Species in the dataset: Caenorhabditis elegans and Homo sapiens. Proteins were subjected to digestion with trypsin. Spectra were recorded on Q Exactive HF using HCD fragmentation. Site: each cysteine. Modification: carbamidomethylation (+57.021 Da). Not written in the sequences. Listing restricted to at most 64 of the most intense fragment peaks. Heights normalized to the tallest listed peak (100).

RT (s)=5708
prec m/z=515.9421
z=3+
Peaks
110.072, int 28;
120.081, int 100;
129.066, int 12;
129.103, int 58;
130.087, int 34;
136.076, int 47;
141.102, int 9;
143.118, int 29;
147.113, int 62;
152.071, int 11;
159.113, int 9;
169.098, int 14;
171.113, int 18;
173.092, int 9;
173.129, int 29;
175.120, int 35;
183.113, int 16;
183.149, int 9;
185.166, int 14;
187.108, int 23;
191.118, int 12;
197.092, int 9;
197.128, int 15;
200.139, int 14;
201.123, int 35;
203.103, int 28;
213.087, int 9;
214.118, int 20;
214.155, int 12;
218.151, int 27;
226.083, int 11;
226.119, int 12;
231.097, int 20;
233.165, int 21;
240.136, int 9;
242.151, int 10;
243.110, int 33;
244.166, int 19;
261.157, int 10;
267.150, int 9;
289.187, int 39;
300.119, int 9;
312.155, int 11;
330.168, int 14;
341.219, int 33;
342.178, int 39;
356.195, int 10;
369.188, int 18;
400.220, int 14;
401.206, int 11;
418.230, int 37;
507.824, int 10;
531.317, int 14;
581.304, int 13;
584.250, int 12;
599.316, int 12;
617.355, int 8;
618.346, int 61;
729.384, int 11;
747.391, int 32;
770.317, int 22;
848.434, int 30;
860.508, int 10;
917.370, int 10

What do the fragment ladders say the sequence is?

Given a precursor m/z of 515.9421 and a charge of 3+, the neutral mass equals 1544.804 Da.

For the y series, read from the C-terminus and start from water plus a proton (19.018):
y1 147.113: +128.095 = K
y2 218.151: +71.038 = A
y3 289.187: +71.036 = A
y4 418.230: +129.043 = E
y5 531.317: +113.087 = L/I
y6 618.346: +87.029 = S
y7 747.391: +129.045 = E
y8 848.434: +101.043 = T
Between the last y ion and the whole peptide (MH+): 697.38 = a gap of unknown composition

The b series is read from the N-terminus and starts from a proton (1.007):
b2 214.118: +213.111 = a gap (could be G + R, or N + V, in either order)
b3 342.178: +128.060 = Q
b? 599.316: +257.138 = a gap (could be E + K, or R + T, in either order)

The complement of y 848.434 lies 99.07 from b 599.316: V

From these steps alone: <gap 213.111>Q<gap 257.138>VTESLEAAK. L = Leu or Ile.

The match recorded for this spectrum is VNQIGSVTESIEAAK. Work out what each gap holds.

Gap 213.111 -> VN (213.111)
Gap 257.138 -> IGS (257.138)
The whole peptide comes to 1544.805 Da, against 1544.804 measured.

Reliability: confident, 99%
Labelled peaks: 147.11 y1; 618.35 y6; 129.10 y1-H2O; 289.19 y3; 342.18 b3; 418.23 y4; 201.12 y2-NH3; 130.09 y1-NH3; 747.39 y7; 848.43 y8; 218.15 y2; 214.12 b2; 330.17 int(VTE); 200.14 y2-H2O; 400.22 y4-H2O; 531.32 y5; 581.30 b6-H2O; 599.32 b6; 401.21 y4-NH3; 729.38 y7-H2O; 312.16 int(VTE-H2O); 356.20 int(NQI); 197.09 b2-NH3